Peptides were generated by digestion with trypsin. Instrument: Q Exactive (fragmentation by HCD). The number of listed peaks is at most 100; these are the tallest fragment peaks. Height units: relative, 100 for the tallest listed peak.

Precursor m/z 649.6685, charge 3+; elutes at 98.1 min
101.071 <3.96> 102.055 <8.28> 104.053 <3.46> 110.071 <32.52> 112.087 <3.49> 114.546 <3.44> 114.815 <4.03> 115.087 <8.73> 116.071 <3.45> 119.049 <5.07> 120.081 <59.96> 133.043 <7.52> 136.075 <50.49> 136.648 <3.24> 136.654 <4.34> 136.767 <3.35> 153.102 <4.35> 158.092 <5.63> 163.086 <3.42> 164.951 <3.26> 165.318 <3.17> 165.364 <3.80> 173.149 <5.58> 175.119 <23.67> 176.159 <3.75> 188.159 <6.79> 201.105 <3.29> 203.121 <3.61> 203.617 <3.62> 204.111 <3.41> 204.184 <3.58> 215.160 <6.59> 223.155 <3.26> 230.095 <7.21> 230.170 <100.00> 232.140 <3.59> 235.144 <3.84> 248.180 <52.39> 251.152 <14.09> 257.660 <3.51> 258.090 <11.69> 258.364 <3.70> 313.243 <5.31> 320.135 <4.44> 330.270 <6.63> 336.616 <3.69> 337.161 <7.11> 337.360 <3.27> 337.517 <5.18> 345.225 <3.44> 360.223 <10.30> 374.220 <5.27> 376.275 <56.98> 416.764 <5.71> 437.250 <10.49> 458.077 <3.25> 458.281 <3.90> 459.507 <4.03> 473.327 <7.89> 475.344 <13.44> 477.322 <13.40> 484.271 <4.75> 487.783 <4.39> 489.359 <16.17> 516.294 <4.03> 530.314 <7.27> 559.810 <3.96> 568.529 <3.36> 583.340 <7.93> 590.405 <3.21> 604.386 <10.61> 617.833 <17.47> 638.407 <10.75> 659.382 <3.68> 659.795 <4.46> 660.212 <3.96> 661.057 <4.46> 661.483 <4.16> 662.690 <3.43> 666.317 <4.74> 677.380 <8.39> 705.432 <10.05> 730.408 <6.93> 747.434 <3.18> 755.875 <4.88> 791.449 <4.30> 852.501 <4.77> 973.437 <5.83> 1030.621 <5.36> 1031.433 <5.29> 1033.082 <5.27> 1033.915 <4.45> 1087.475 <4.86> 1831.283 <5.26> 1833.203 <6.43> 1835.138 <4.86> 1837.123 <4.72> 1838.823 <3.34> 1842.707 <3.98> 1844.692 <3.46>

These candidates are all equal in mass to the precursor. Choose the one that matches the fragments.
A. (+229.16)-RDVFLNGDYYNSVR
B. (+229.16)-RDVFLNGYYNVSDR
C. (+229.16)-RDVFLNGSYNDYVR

Option C. Matches (b and y ions) = 8 for A, 8 for B and 12 for C.

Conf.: secure, 99%
Fragment assignments: 112.087 is imm. R-NH3, 120.081 is imm. F, 136.075 is imm. Y, 158.092 is y1-NH3, 175.119 is y1, 230.170 is cleaved tag, 251.152 is b2^2, 374.220 is b4^2, 437.250 is y3, 484.271 is b2-NH3, 487.783 is b6^2, 516.294 is b7^2, 559.810 is b8^2, 583.340 is b3-NH3, 666.317 is y5, 730.408 is b4-NH3, 747.434 is b4, 755.875 is b11^2, 973.437 is y8, 1087.475 is y9